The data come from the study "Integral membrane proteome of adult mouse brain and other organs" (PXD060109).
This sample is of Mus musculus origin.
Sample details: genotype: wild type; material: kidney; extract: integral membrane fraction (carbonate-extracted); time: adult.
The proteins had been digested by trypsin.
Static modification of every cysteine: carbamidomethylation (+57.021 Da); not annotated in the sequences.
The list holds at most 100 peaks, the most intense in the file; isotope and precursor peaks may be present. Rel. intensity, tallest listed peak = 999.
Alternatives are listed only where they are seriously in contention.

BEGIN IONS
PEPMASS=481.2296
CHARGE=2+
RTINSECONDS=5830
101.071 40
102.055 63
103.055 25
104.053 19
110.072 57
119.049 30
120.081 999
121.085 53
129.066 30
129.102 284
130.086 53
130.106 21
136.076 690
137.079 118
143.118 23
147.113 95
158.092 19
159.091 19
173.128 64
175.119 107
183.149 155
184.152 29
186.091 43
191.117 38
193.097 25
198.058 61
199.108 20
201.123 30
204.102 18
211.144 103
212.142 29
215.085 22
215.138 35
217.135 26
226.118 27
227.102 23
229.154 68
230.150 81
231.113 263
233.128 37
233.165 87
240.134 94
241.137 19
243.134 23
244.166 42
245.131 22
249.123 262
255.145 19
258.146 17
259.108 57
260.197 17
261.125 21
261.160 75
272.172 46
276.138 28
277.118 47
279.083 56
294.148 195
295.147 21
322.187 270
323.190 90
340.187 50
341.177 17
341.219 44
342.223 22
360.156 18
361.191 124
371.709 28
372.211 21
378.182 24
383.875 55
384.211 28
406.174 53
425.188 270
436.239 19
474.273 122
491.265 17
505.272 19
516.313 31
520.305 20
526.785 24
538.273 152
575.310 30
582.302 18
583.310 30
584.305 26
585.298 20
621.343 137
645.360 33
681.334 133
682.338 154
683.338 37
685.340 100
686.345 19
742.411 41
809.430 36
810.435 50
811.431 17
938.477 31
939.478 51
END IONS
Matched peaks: 102.055 [a1] | 104.053 [M immonium] | 120.081 [F immonium] | 121.085 [F immonium M+1] | 129.102 [y1-H2O] | 130.086 [y1-NH3] | 130.106 [y1-H2O M+1] | 147.113 [y1] | 230.150 [y2-CH4SO] | 249.123 [a2] | 259.108 [b2-H2O] | 261.125 [y4-NH3(2+)] | 276.138 [y2-H2O] | 277.118 [b2] | 294.148 [y2] | 361.191 [y3-CH4SO] | 406.174 [b3-H2O] | 425.188 [y3] | 474.273 [y4-CH4SO] | 538.273 [y4] | 621.343 [y5-CH4SO] | 685.340 [y5] | 686.345 [y5 M+1]
Best match: EFFLMM(ox)K
Estimated confidence: 0.99
Monoisotopic mass: 960.4449 Da; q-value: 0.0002; Species: Mus musculus; Observed mass: 960.445 Da; Order not shown by the fragments: E1-F2